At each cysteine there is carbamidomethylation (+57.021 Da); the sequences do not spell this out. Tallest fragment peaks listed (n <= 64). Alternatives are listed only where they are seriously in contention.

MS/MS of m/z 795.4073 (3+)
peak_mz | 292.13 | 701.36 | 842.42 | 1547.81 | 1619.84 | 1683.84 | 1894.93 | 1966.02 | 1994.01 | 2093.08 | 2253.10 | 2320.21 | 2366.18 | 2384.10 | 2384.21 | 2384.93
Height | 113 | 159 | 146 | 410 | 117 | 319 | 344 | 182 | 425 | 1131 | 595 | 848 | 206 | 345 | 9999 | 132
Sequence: KNRELQLM[Oxidation]RVM[Oxidation]DHPNVVCL
Match probability: 90%
Runners-up: none in contention
Modifications: oxidation on M8 and oxidation on M11 | Elemental formula: C99H170N32O30S3 | Calculated mass: 2383.1923 Da | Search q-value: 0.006 | Observed mass: 2383.200 Da | Order taken from the database: K1-H13, P14-N15
Interpreted peaks: 292.13 [y2] | 701.36 [y6] | 1683.84 [b13] | 842.42 [b13(2+)] | 1894.93 [b15] | 1994.01 [b16] | 2093.08 [b17] | 2253.10 [b18] | 1619.84 [b13-64] | 1966.02 [a16] | 2384.21 [prec]

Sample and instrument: Sample: Arabidopsis thaliana. Recombinant proteins run on SDS-PAGE, Coomassie-stained bands excised and digested with trypsin or chymotrypsin; nano-LC C18 reversed-phase separation with data-dependent MS/MS on a timsTOF Pro (PASEF) or Orbitrap Fusion (HCD, ion trap MS2). The protease used was chymotrypsin.